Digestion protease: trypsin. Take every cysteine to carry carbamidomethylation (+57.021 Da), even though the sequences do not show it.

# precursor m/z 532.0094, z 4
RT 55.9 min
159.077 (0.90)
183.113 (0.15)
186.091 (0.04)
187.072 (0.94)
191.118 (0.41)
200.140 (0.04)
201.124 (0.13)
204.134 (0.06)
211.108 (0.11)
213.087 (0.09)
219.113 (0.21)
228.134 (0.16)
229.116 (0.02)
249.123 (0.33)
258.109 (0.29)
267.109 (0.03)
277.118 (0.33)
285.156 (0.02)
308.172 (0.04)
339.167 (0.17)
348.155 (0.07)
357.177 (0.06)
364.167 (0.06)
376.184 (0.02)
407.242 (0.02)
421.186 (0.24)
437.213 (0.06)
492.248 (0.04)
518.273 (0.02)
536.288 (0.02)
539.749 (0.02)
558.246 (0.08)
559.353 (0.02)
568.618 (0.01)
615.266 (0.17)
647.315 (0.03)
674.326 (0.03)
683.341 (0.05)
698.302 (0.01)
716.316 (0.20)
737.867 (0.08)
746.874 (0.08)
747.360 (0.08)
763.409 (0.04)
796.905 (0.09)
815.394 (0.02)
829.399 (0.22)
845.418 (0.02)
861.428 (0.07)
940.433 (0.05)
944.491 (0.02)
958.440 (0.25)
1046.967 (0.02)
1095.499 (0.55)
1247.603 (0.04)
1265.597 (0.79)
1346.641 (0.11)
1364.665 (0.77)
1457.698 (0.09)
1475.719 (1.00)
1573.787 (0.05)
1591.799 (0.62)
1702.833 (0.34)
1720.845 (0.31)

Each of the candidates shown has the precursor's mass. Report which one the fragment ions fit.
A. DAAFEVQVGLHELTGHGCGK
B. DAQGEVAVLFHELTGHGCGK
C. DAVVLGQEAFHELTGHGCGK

(A)
Matched b and y ions per candidate: 16 for A, 10 for B and 10 for C.

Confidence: 0.99
What each peak is: {"204.134": "y2", "364.167": "y3", "421.186": "y4", "558.246": "y5", "615.266": "y6", "716.316": "y7", "829.399": "y8", "958.440": "y9", "1095.499": "y10", "1265.597": "y12", "1364.665": "y13", "746.874": "y14²⁺", "1591.799": "y15", "1720.845": "y16", "187.072": "b2", "258.109": "b3", "698.302": "y7-H2O", "940.433": "y9-H2O", "1247.603": "y12-H2O", "674.326": "y13-NH3²⁺", "1475.719": "y14-NH3", "737.867": "y14-H2O²⁺", "1573.787": "y15-H2O", "1702.833": "y16-H2O", "747.360": "b14-NH3²⁺", "159.077": "a2", "191.118": "int(AF-CO)", "200.140": "int(VQ-CO)", "201.124": "int(EV-CO)", "211.108": "int(EV-H2O)", "219.113": "int(AF)", "228.134": "int(VQ)", "229.116": "int(EV)", "249.123": "int(FE-CO)", "267.109": "int(HE)", "277.118": "int(FE)", "285.156": "int(QVG)", "308.172": "int(GLH)", "339.167": "int(EVQ-H2O)", "348.155": "int(AFE)", "357.177": "int(EVQ)", "376.184": "int(FEV)", "407.242": "int(VGLH)", "437.213": "int(GLHE)"}